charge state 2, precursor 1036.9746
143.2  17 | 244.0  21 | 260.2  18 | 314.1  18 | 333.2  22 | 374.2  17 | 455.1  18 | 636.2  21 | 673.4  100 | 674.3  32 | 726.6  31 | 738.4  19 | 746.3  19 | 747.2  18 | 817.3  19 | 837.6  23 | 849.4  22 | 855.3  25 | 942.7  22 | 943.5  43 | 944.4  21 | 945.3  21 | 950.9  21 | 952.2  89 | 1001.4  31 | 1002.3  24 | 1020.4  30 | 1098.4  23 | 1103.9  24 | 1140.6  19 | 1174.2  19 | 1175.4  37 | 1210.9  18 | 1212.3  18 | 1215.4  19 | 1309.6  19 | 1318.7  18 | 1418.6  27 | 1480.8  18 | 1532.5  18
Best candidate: AVPSWNNESSGAAEPGWGTR [strong]
Modified residues: none
Elemental formula: C89H129N27O31
Theoretical neutral mass: 2071.9348 Da
Mass error: -0.1 ppm
Intensity explained: 39%
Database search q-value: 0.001
Stretches of unproven order: A1-V2, P3-W5, N7-E8, A12-E14, P15-W17, G18-R20
Assigned peaks:
y6	673.4
y18++	952.2
y12	1175.4
y6 M+1	674.3
y10	1001.4
y14	1418.6
y10 M+1	1002.3
y3	333.2
y9	944.4
y15	1532.5

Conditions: Material from Xenopus laevis was analysed. Sample conditions: material: egg extract; extract: biotinylated H3.3 N-terminal tail peptide pull-down, streptavidin beads. Proteins were digested with trypsin. The fragmentation method was HCD, and the measurements were made on Orbitrap Fusion. The fragment scans are low resolution (about ±0.5 m/z).